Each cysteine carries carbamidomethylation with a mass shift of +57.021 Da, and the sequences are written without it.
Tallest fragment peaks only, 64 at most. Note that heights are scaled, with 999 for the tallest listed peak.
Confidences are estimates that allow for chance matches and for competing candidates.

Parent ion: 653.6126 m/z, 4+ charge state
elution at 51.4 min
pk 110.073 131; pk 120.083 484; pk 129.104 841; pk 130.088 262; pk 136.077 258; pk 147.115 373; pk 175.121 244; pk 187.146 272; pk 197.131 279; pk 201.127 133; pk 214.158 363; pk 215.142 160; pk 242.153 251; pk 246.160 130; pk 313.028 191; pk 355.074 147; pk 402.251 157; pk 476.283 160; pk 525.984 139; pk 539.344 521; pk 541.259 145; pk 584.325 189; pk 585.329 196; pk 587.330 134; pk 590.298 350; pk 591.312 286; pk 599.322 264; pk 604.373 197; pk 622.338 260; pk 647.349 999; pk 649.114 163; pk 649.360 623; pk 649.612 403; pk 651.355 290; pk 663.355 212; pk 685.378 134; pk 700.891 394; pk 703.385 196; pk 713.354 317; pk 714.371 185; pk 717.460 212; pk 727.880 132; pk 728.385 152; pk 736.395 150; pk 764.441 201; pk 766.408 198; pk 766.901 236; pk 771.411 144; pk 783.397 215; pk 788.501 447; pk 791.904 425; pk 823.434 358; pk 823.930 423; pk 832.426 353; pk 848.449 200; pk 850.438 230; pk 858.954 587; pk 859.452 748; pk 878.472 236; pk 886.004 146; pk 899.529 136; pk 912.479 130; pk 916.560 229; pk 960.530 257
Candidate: ERVAQEKDQLQEQLQALKESLK (very strong, 99%)
Modified residues: none | Molecular formula: C111H191N33O39 | Monoisotopic mass: 2610.3977 Da | Intensity explained: 35% | Cleavages seen: 13 of 21 | From protein: Nuclear mitotic apparatus protein 1 (NUMA1, Q14980) | Location: 691-712 | Observed mass: 2610.421 Da
Annotation:
pk 110.073 131 ?; pk 120.083 484 ?; pk 129.104 841 y1-H2O; pk 130.088 262 y1-NH3; pk 136.077 258 ?; pk 147.115 373 y1; pk 175.121 244 ?; pk 187.146 272 ?; pk 197.131 279 ?; pk 201.127 133 ?; pk 214.158 363 ?; pk 215.142 160 ?; pk 242.153 251 ?; pk 246.160 130 ?; pk 313.028 191 ?; pk 355.074 147 ?; pk 402.251 157 ?; pk 476.283 160 y4; pk 525.984 139 ?; pk 539.344 521 ?; pk 541.259 145 ?; pk 584.325 189 b5; pk 585.329 196 ?; pk 587.330 134 ?; pk 590.298 350 ?; pk 591.312 286 ?; pk 599.322 264 b10++; pk 604.373 197 y5; pk 622.338 260 ?; pk 647.349 999 ?; pk 649.114 163 precursor-H2O++++; pk 649.360 623 precursor-NH3++++; pk 649.612 403 precursor-NH3++++ iso1; pk 651.355 290 ?; pk 663.355 212 b11++; pk 685.378 134 ?; pk 700.891 394 ?; pk 703.385 196 ?; pk 713.354 317 ?; pk 714.371 185 ?; pk 717.460 212 y6; pk 727.880 132 b12++; pk 728.385 152 b12++ iso1; pk 736.395 150 ?; pk 764.441 201 y13++; pk 766.408 198 ?; pk 766.901 236 ?; pk 771.411 144 ?; pk 783.397 215 b13-NH3++; pk 788.501 447 y7; pk 791.904 425 b13++; pk 823.434 358 ?; pk 823.930 423 ?; pk 832.426 353 ?; pk 848.449 200 b14++; pk 850.438 230 ?; pk 858.954 587 ?; pk 859.452 748 ?; pk 878.472 236 ?; pk 886.004 146 y15++; pk 899.529 136 y8-NH3; pk 912.479 130 b15++; pk 916.560 229 y8; pk 960.530 257 ?

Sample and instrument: The sample derives from Homo sapiens. Protein cleavage by trypsin. Fragmentation = HCD.